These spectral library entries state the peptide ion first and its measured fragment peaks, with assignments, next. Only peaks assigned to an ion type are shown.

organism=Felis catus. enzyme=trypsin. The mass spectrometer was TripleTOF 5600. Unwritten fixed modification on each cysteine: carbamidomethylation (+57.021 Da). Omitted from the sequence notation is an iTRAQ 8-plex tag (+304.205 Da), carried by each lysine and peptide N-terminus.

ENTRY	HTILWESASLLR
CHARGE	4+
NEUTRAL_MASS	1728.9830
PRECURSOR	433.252
idx	m/e	Relative intensity	ion
1	110.070	43	imm(H)
2	159.091	100	imm(W)
3	175.118	49	y_1
4	271.176	30	y_2-NH3
5	272.161	38	b_2++
6	288.201	24	y_2
7	328.702	16	b_3++
8	401.287	27	y_3
9	414.284	15	a_1
10	442.270	27	b_1
11	488.315	43	y_4
12	525.316	21	b_2-H2O
13	543.322	14	b_2
14	559.351	33	y_5
15	628.376	12	y_6-H2O
16	638.395	13	b_3-H2O
17	646.386	18	y_6
18	656.404	18	b_3
19	741.488	8	a_4
20	751.474	6	b_4-H2O
21	757.411	5	y_7-H2O
22	769.439	4	b_11-H2O++
23	769.485	8	b_4
Chance of being right: 99%

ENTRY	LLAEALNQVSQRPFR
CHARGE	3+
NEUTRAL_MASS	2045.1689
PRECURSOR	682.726
idx	m/e	Relative intensity	ion
1	175.118	55	y_1
2	418.293	100	b_1
3	531.379	30	b_2
4	686.376	19	y_5-NH3
5	731.447	69	b_4
6	758.401	41	y_13++
7	773.401	68	y_6-NH3
8	871.482	88	y_7-H2O
9	1000.518	23	y_8-NH3
10	1029.609	34	b_7
11	1114.556	23	y_9-NH3
12	1131.590	23	y_9
13	1426.744	19	y_12-H2O
14	1628.875	79	y_14
Chance of being right: 99%